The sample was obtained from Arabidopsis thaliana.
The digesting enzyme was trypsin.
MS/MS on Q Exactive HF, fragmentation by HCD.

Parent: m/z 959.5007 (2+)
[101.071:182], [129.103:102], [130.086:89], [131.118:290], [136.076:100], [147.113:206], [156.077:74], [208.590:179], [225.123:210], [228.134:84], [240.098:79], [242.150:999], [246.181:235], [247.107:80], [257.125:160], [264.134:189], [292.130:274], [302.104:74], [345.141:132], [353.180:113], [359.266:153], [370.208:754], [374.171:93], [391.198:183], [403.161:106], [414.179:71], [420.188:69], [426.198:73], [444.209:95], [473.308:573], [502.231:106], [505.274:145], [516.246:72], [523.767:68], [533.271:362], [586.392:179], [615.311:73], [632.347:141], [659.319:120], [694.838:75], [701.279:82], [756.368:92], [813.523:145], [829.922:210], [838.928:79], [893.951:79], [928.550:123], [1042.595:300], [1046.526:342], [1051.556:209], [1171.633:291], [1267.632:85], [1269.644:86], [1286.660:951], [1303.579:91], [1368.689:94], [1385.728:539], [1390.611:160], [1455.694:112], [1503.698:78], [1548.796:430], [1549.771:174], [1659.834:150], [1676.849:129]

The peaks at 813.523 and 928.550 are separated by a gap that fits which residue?
Taking the difference yields 115.027, in agreement with aspartate (D), residue mass 115.027.

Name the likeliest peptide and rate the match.
#1 LQQYVDENDNLINLVK (high, 99%)

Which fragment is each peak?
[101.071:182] imm Q, [129.103:102] y1-H2O+, [130.086:89] y1-NH3+, [131.118:290] ?, [136.076:100] imm Y, [147.113:206] y1+, [156.077:74] ?, [208.590:179] ?, [225.123:210] b2-NH3+, [228.134:84] int. NL, [240.098:79] ?, [242.150:999] b2+, [246.181:235] y2+, [247.107:80] ?, [257.125:160] int. QQ, [264.134:189] int. QY-CO, [292.130:274] int. QY, [302.104:74] ?, [345.141:132] ?, [353.180:113] b3-NH3+, [359.266:153] y3+, [370.208:754] b3+, [374.171:93] ?, [391.198:183] int. QYV, [403.161:106] ?, [414.179:71] ?, [420.188:69] int. QQY, [426.198:73] ?, [444.209:95] ?, [473.308:573] y4+, [502.231:106] ?, [505.274:145] a4+, [516.246:72] b4-NH3+, [523.767:68] ?, [533.271:362] b4+, [586.392:179] y5+, [615.311:73] b5-NH3+, [632.347:141] b5+, [659.319:120] ?, [694.838:75] ?, [701.279:82] ?, [756.368:92] ?, [813.523:145] y7+, [829.922:210] y14-H2O++, [838.928:79] y14++, [893.951:79] y15-H2O++, [928.550:123] y8+, [1042.595:300] y9+, [1046.526:342] ?, [1051.556:209] ?, [1171.633:291] y10+, [1267.632:85] ?, [1269.644:86] y11-NH3+, [1286.660:951] y11+, [1303.579:91] ?, [1368.689:94] y12-NH3+, [1385.728:539] y12+, [1390.611:160] ?, [1455.694:112] ?, [1503.698:78] ?, [1548.796:430] y13+, [1549.771:174] ?, [1659.834:150] y14-NH3+, [1676.849:129] y14+